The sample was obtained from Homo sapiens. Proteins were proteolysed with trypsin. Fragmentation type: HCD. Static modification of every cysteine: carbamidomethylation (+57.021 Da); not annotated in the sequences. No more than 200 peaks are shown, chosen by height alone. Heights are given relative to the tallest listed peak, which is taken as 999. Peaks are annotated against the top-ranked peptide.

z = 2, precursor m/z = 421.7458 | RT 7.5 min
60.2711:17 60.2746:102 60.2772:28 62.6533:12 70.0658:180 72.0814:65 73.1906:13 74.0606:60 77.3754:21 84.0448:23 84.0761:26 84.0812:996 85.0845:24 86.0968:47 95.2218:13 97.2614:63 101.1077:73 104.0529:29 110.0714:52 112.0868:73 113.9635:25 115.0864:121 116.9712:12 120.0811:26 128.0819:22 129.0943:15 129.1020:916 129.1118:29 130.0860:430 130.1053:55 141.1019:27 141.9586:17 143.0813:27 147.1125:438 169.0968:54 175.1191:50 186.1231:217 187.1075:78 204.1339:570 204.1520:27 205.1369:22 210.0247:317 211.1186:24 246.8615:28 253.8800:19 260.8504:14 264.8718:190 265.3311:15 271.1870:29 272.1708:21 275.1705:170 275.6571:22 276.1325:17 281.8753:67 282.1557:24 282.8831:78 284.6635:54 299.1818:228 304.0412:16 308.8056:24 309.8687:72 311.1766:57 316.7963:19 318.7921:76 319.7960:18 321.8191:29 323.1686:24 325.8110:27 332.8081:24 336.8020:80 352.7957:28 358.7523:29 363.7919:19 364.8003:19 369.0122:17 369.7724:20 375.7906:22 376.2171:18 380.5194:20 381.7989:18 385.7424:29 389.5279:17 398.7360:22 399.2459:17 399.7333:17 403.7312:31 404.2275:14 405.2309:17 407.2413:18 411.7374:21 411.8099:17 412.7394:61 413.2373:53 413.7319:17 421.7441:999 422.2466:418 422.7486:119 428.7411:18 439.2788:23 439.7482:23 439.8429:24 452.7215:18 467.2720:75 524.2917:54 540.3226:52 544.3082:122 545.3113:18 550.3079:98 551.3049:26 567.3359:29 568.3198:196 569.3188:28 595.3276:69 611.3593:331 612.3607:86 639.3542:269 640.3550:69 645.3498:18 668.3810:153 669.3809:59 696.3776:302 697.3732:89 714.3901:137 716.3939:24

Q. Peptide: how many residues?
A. Residues: 9.

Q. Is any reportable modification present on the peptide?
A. No modifications to list.

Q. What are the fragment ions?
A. 147.1125: y1, 204.1339: y2, 275.1705: y3, 376.2171: y4, 544.3082: y6, 143.0813: b2, 299.1818: b3, 467.2720: b5, 568.3198: b6, 284.6635: b6²⁺, 639.3542: b7, 696.3776: b8, 129.1020: y1-H2O, 130.0860: y1-NH3, 186.1231: y2-H2O, 187.1075: y2-NH3, 282.1557: b3-NH3, 550.3079: b6-H2O, 275.6571: b6-H2O²⁺, 311.1766: b7-H2O²⁺, 115.0864: a2, 271.1870: a3, 439.2788: a5, 540.3226: a6, 611.3593: a7, 668.3810: a8, 412.7394: parent-H2O²⁺, 421.7441: parent²⁺, 70.0658: imm. P, 74.0606: imm. T, 84.0812: imm. K-NH3, 101.1077: imm. K, 112.0868: imm. R-NH3, 129.1118: imm. R, 85.0845: imm. K-NH3 13C, 130.1053: y1-H2O 13C, 205.1369: y2 13C, 413.2373: parent-H2O²⁺ 13C, 422.2466: parent²⁺ 13C, 422.7486: parent²⁺ 13C2, 545.3113: y6 13C, 569.3188: b6 13C, 612.3607: a7 13C, 640.3550: b7 13C, 669.3809: a8 13C

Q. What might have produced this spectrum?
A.
1) AARPATAGK (99%)

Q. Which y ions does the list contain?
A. y1, y2, y3, y4 and y6.